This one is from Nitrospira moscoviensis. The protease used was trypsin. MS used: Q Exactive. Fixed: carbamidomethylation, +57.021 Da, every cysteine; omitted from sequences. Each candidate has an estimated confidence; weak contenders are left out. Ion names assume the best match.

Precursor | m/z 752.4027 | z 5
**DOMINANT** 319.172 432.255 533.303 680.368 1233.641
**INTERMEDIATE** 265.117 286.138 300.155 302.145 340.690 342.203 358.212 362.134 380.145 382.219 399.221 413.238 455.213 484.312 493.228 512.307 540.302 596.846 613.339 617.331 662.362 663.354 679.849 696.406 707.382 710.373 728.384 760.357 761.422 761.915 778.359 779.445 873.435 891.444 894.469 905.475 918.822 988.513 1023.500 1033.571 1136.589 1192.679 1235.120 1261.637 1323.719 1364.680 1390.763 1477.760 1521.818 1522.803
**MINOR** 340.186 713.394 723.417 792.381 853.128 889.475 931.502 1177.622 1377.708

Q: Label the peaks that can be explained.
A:
  319.172 y3
  432.255 y4
  533.303 y5
  680.368 y6
  340.690 y6^2
  779.445 y7
  894.469 y8
  1023.500 y9
  1136.589 y10
  1233.641 y11
  617.331 y11^2
  1364.680 y12
  1477.760 y13
  918.822 y24^3
  342.203 b3
  413.238 b4
  512.307 b5
  728.384 b7
  891.444 b8
  302.145 y3-NH3
  662.362 y6-H2O
  663.354 y6-NH3
  761.422 y7-H2O
  710.373 b7-H2O
  873.435 b8-H2O
  484.312 a5
  265.117 int TY
  286.138 int DAV
  300.155 int LDA
  340.186 int PIE
  358.212 int PFL
  362.134 int DTY-H2O
  380.145 int DTY
  382.219 int PQR
  399.221 int LDAV
  455.213 int PIED
  493.228 int DTYI
  707.382 int PQRPID

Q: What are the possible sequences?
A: LLDAVDTYIPTPQRPIDKPFLMPIEDVFTISGR
Match confidence: high
Close rivals: none close